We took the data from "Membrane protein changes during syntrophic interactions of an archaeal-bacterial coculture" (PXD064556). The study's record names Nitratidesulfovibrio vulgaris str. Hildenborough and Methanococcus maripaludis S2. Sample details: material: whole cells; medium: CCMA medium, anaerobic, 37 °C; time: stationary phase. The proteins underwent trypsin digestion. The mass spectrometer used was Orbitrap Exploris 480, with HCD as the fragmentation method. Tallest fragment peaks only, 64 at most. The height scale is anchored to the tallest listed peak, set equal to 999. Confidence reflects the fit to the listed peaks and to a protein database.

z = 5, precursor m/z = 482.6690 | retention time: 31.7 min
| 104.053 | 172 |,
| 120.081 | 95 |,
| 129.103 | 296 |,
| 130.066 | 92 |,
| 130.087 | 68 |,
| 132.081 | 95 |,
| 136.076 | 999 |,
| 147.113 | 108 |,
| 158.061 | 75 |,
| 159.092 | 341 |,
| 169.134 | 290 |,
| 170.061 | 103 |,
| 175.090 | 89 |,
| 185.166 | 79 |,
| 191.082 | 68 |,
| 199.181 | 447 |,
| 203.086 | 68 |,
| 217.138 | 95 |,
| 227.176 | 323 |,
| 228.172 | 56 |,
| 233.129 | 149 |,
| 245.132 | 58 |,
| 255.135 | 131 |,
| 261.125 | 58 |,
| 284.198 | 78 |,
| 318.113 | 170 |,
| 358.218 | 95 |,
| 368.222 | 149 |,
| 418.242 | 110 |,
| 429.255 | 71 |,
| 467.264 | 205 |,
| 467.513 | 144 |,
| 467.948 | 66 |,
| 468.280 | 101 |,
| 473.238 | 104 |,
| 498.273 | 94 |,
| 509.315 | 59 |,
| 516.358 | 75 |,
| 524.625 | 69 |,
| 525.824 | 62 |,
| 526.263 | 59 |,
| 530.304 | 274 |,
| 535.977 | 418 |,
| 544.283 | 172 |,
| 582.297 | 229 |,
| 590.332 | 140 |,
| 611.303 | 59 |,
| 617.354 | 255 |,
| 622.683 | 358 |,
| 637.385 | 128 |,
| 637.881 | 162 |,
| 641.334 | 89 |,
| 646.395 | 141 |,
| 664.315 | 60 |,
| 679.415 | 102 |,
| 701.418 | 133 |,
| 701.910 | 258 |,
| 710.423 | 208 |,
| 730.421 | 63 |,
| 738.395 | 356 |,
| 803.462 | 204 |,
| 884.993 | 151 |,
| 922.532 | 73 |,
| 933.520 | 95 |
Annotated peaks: y1+ 147.113 | y4+ 516.358 | y5+ 679.415 | y7+ 922.532 | y8++ 525.824 | y10++ 646.395 | y11++ 710.423 | y12++ 803.462 | y12+++ 535.977 | y13++ 884.993 | y13+++ 590.332 | y14++ 933.520 | y14+++ 622.683 | b2+ 227.176 | b3+ 358.218 | b4+ 429.255 | b5+ 544.283 | b6+ 641.334 | y1-H2O+ 129.103 | y1-NH3+ 130.087 | y10-H2O++ 637.385 | y10-NH3++ 637.881 | y11-H2O++ 701.418 | y11-NH3++ 701.910 | a2+ 199.181 | MA-CO internal 175.090 | MA internal 203.086 | LM-CO internal 217.138 | PY-CO internal 233.129 | LM internal 245.132 | PY internal 261.125 | MAD internal 318.113 | imm. M 104.053 | imm. Y 136.076 | imm. W 159.092
Possible sequences: {"LLMADPYWQQLKDKYLQKK": "99%"}
Monoisotopic mass: 2408.2926 Da; Species: Nitratidesulfovibrio vulgaris; Stretches of unproven order: Q10-L11, D13-K14, L16-K18